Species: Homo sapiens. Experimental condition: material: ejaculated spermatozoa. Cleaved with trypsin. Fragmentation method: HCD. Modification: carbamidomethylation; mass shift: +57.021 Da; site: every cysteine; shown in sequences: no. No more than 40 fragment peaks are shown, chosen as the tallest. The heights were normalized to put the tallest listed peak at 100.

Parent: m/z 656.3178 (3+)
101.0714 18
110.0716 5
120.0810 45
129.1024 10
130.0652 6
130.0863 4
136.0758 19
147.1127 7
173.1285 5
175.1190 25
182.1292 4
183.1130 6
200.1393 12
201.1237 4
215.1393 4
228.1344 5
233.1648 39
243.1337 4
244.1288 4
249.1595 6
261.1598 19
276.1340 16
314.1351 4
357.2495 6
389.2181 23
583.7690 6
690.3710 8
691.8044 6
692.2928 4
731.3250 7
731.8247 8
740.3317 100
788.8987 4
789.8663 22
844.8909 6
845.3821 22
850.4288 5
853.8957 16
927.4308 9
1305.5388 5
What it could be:
* IFQVPSEMTEDIMRDR (confidence 99%)
Calculated mass: 1965.9288 Da
Matched intensity: 79%
Protein match: Spermatogenesis-associated protein 19, mitochondrial (SPATA19, Q7Z5L4)
Position in protein: 124-139
Order not shown by the fragments: S6-E7, M8-D11, I12-D15
Identified fragments: 175.12 [y1+], 690.37 [y5+], 583.77 [y9++], 691.80 [y11++], 740.33 [y12++], 789.87 [y13++], 853.90 [y14++], 927.43 [y15++], 261.16 [b2+], 389.22 [b3+], 731.33 [y12-H2O++], 731.82 [y12-NH3++], 844.89 [y14-H2O++], 845.38 [y14-NH3++], 233.16 [a2+], 200.14 [internal-QV-CO], 228.13 [internal-QV], 276.13 [internal-FQ], 314.14 [internal-PSE], 101.07 [imm. Q], 120.08 [imm. F]